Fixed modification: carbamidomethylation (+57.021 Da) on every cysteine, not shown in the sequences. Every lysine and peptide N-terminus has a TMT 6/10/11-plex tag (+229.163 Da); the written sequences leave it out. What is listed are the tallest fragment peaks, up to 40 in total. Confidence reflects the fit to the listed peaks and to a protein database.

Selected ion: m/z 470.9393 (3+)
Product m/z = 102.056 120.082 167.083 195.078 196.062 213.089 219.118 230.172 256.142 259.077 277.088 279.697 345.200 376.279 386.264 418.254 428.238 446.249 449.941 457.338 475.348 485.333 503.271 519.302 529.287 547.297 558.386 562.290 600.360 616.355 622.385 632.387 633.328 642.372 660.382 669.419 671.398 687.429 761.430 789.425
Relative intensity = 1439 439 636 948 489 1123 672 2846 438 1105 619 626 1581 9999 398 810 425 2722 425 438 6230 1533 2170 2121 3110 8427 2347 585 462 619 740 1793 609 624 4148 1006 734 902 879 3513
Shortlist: {"DTTLEM[Oxidation]VK": 0.99}
PTMs: oxidation on M6
Calculated monoisotopic mass: 1409.7842 Da
Precursor error: +8.4 ppm
Intensity explained: 80%
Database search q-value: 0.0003
Annotation:
imm E	102.06
tag ion	230.17
int EM[Oxidation]-H2O	259.08
int EM[Oxidation]	277.09
b1	345.20
y1	376.28
a2	418.25
b2-H2O	428.24
b2	446.25
y2-H2O	457.34
y2	475.35
a3	519.30
b3-H2O	529.29
b3	547.30
y3-CH4SO	558.39
y3	622.39
a4	632.39
b4-H2O	642.37
b4	660.38
y4-CH4SO	687.43
a5	761.43
b5	789.43

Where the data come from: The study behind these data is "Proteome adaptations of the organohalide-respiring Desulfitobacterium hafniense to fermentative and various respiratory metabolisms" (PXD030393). Source organism: Desulfitobacterium hafniense DCB-2. Sample details: strain: DCB-2; material: cells; extract: OFF-Gel peptide fraction; fraction: 01. The peptides come from proteins digested with trypsin. Instrument = Orbitrap Fusion Lumos; fragmentation = HCD.